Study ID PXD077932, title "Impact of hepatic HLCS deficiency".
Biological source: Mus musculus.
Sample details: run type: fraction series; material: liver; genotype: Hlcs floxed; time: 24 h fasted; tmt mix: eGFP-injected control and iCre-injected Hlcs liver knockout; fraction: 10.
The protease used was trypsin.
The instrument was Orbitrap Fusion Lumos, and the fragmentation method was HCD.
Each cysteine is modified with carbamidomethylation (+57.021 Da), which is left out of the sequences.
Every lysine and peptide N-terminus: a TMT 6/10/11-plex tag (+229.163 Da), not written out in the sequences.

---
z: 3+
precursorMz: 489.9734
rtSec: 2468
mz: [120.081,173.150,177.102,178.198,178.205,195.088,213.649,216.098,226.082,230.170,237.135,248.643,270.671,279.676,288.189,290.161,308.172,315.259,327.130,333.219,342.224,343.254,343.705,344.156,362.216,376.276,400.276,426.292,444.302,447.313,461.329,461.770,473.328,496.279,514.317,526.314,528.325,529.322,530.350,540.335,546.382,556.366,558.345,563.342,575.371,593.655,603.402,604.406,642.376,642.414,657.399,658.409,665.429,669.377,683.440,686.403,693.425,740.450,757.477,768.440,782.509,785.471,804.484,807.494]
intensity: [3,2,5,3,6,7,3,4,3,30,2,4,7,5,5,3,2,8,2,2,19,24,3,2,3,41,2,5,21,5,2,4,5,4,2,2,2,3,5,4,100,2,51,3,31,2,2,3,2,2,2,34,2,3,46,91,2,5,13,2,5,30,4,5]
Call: ITNQVHGLK [firm, 99%]
Modified residues: only the fixed ones | Molecular formula: C60[13C]8H116N16[15N]2O17 | Calculated monoisotopic mass: 1466.8975 Da | Error: +0.6 ppm | Bond coverage: 7 of 8 | Protein match: 26S proteasome non-ATPase regulatory subunit 7 (Psmd7, P26516) | Residues: 191-199 | Taxon: Mus musculus | Order not fixed by the main ion series: G7-L8
Fragment annotation: 195.088 -> internal HG, 216.098 -> internal TN, 230.170 -> whole tag, 237.135 -> internal VH, 308.172 -> internal HGL, 315.259 -> a1, 342.224 -> y4²⁺, 343.254 -> b1, 344.156 -> internal TNQ, 376.276 -> y1, 426.292 -> b2-H2O, 444.302 -> b2, 461.770 -> b6²⁺, 530.350 -> a3, 540.335 -> b3-H2O, 546.382 -> y3, 558.345 -> b3, 658.409 -> a4, 665.429 -> y4-H2O, 669.377 -> b4-NH3, 683.440 -> y4, 686.403 -> b4, 757.477 -> a5, 768.440 -> b5-NH3, 782.509 -> y5, 785.471 -> b5